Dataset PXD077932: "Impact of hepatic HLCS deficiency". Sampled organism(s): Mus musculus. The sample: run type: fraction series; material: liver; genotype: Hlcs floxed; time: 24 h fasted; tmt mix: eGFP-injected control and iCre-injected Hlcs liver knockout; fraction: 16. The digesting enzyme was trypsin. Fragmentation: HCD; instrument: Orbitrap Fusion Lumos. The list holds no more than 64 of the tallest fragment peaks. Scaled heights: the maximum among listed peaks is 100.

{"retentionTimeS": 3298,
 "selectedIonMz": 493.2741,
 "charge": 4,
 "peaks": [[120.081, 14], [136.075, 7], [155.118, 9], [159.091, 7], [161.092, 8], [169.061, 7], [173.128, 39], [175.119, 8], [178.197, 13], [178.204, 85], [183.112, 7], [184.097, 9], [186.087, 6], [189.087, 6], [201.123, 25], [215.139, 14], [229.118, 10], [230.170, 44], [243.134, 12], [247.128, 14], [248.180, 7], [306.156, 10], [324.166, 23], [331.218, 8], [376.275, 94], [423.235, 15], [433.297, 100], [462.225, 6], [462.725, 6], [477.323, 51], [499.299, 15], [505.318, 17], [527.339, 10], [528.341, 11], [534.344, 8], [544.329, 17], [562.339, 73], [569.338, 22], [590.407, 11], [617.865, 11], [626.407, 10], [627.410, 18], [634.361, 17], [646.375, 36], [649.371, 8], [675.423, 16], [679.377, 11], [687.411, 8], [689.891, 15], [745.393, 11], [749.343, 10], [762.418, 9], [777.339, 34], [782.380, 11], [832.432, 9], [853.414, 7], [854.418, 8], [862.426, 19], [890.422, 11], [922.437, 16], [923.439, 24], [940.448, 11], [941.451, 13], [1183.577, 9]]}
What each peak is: 376.275 y(1) +K[TMT6plex], 433.297 y(2) +G, 562.339 y(3) +E, 675.423 y(4) +L, 324.166 b(3) +VSH, 423.235 b(4) +V, 782.380 b(9), 853.414 b(10) +A, 940.448 b(11) +S, 544.329 y(3)-H2O, 922.437 b(11)-H2O, 186.087 int GGA, 230.170 cleaved tag, 941.451 b(11) iso1
Best candidate: VSHVSTGGGASLELLEGK[TMT6plex]
Confidence: 99%
Not ruled out: none close
Modifications: a TMT 6/10/11-plex tag on K18
Theoretical neutral mass: 1969.0683 Da
Intensity explained: 37%
Bond coverage: 9 of 17
Neutral mass: 1969.067 Da
Order taken from the database: V1-H3, S5-G9, L12-L14